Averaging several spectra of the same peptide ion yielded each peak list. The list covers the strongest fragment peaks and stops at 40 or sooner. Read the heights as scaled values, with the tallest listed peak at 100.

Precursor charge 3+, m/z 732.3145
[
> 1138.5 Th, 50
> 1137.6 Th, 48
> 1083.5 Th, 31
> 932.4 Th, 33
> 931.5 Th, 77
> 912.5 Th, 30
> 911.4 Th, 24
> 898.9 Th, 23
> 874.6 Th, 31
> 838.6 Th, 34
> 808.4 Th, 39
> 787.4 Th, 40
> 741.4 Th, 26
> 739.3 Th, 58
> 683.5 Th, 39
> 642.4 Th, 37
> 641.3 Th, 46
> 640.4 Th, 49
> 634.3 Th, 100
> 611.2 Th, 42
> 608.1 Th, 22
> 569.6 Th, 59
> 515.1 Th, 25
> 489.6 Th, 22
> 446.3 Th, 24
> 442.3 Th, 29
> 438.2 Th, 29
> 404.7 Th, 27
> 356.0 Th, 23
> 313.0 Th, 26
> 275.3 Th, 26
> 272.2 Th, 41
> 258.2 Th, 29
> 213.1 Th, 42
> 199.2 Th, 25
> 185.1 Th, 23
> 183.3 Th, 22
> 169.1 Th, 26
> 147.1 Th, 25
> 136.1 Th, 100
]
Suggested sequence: RDS(+79.97)TAQSTSSYGSFTTYQK (70%); RDST(+79.97)AQSTSSYGSFTTYQK (25%)
The doubt is over which residue is modified.
Fragment ions for the leading candidate:
- y1+, 147.1
- y2+, 275.3
- y3+, 438.2
- y5+, 640.4
- y6+, 787.4
- y7+, 874.6
- y8+, 931.5
- b2+, 272.2
- b5+, 611.2
- b6+, 739.3
- y2-NH3+, 258.2
- b4-H3PO4+, 442.3
- b7-H2O++, 404.7
- Y immonium, 136.1
- y8+ isotope, 932.4

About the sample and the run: Material from Zea mays was analysed. These are HCD spectra. Expect fragment mass errors of up to 0.5 m/z.